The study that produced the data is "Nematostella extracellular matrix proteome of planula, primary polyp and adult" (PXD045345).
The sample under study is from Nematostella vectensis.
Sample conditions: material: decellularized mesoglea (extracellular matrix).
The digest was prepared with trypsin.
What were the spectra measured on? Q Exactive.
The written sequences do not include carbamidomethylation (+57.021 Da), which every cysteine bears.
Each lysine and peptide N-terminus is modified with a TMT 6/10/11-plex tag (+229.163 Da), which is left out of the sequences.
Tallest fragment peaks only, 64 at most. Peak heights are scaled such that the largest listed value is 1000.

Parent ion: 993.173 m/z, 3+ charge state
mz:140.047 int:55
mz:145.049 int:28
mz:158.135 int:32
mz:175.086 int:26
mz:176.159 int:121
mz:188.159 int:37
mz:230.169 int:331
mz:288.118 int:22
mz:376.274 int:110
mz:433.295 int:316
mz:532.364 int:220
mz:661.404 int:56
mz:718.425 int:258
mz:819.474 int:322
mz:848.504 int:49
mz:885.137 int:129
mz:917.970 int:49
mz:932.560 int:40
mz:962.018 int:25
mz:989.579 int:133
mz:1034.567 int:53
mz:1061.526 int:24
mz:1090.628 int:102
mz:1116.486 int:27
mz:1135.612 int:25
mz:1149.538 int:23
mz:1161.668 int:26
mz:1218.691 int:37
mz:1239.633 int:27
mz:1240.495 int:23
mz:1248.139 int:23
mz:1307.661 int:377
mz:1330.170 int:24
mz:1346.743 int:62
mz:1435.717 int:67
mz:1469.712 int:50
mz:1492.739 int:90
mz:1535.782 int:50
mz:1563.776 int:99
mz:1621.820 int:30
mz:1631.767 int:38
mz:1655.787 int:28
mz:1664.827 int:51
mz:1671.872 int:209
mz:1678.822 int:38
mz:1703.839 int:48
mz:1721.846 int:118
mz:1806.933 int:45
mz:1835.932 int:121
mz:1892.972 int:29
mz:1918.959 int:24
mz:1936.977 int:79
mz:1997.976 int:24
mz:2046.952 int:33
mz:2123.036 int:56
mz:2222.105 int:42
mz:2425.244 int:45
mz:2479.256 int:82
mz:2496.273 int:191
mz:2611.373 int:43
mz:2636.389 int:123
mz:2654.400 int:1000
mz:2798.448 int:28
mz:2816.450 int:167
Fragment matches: 376.274 = y1 +K, 433.295 = y2 +G, 532.364 = y3 +V, 661.404 = y4 +E, 718.425 = y5 +G, 819.474 = y6 +T, 932.560 = y7 +I, 989.579 = y8 +G, 1090.628 = y9 +T, 1161.668 = y10 +A, 1218.691 = y11 +G, 1346.743 = y12 +Q, 288.118 = internal GET, 230.169 = whole tag
Leading candidate: AP(+15.99)GNVGATGAMGETGDQGATGITGEVGK - medium or APGNVGATGAM(+15.99)GETGDQGATGITGEVGK - very low
Same sequence; the site is what is uncertain.
Source protein: Fibrillar collagen NC1 domain-containing protein (NEMVEDRAFT_v1g240903, A7RV65) | Position in protein: 944-971